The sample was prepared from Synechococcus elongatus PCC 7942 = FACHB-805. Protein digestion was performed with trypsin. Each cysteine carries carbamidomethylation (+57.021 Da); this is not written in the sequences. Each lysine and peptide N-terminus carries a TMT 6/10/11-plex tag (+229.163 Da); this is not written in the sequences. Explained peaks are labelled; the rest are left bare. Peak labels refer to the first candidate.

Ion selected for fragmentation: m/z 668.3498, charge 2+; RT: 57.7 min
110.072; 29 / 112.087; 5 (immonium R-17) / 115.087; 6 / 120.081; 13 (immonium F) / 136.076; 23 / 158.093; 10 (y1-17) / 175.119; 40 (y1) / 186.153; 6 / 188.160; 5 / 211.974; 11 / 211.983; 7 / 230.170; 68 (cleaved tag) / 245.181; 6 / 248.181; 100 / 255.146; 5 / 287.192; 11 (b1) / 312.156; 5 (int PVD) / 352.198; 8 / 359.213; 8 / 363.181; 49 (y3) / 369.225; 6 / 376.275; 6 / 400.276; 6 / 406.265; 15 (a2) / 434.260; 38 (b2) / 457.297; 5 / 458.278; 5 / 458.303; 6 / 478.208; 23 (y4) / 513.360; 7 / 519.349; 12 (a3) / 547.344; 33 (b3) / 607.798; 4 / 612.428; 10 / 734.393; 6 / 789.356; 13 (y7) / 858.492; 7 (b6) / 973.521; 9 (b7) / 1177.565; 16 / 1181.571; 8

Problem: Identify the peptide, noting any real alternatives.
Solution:
1. GFIPVDDGMR (99%)

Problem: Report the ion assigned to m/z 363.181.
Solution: mz=363.181; ion=y3; description=the last 3 residues (GMR), charge 1+

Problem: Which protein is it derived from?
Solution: Dihydrolipoyl dehydrogenase (Synpcc7942_1198, Q31NZ1), residues 299 to 308 (other genes whose proteins hold it: 2).

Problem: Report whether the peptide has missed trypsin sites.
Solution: Count: 0.